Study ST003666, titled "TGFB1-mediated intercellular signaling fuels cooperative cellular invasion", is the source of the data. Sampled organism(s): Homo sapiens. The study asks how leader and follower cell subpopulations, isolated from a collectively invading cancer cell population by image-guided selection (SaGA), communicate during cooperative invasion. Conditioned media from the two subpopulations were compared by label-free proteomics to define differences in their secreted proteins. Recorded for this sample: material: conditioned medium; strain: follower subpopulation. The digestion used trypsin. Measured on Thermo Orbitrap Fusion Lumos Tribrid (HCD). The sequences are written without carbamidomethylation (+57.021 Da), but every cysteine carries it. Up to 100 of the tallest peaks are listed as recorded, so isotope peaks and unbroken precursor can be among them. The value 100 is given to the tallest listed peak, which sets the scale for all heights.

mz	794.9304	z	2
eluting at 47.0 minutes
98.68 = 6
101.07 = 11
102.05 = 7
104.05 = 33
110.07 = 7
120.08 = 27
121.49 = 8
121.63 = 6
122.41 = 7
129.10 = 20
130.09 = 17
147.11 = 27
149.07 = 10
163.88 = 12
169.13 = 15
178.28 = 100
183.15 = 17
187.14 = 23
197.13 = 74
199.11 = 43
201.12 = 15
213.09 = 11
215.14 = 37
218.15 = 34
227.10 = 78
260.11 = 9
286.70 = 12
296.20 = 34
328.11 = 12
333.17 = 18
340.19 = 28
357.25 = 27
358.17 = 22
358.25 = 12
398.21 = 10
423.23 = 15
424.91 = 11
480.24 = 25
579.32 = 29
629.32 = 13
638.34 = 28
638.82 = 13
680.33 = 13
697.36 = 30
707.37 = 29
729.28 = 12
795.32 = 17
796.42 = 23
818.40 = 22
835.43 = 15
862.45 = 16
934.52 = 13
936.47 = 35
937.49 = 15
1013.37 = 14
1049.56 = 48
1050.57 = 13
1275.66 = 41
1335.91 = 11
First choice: LTVPELTQQVFDAK
Match probability: 0.99
PTMs: none; Chemical formula: C72H117N17O23; Theoretical neutral mass: 1587.8508 Da; Error: -2.9 ppm; Matched intensity: 63%; Backbone bonds with an ion: 11 of 13; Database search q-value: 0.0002; Organism: Homo sapiens; Neutral mass: 1587.846 Da; Cleavage: one end was not made by the enzyme; Residues whose order the peaks leave open: L1-T2, P4-E5
Peak assignments: 227.10 (int PE), 197.13 (b2-H2O), 1049.56 (y9), 199.11 (int PE-CO), 1275.66 (y11), 215.14 (b2), 936.47 (y8), 218.15 (y2), 296.20 (b3-H2O), 697.36 (int PELTQQ), 707.37 (y6), 579.32 (y5), 340.19 (int PEL), 638.34 (y11++), 147.11 (y1), 120.08 (immonium F), 480.24 (y4), 187.14 (a2), 358.17 (int TQQ), 818.40 (y7-NH3), 129.10 (y1-H2O), 333.17 (y3), 130.09 (y1-NH3), 201.12 (y2-NH3), 835.43 (y7), 629.32 (y11-H2O++), 1050.57 (y9 isotope), 101.07 (immonium Q), 102.05 (immonium E)